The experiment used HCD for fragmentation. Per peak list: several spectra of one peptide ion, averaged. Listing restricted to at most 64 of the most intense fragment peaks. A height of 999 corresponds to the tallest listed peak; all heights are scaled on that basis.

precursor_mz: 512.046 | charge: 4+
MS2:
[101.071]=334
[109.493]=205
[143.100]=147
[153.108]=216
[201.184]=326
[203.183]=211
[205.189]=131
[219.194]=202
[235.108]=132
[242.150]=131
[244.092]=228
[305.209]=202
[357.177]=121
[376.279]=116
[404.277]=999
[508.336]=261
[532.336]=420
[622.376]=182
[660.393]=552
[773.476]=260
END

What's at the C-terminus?
Lysine, written K.

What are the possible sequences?
[iTRAQ8plex]-VQQLLQDFFNGK[iTRAQ8plex]
Certainty: high

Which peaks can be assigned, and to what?
imm(Q)	101.07
int(QL)	242.15
int(QD)	244.09
cleaved tag	305.21
int(LQD)	357.18
a1	376.28
b1	404.28
y2	508.34
b2	532.34
y3	622.38
b3	660.39
b4	773.48

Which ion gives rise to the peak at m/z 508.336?
m/z 508.336, ion y2, the last 2 residues (GK), charge 1+.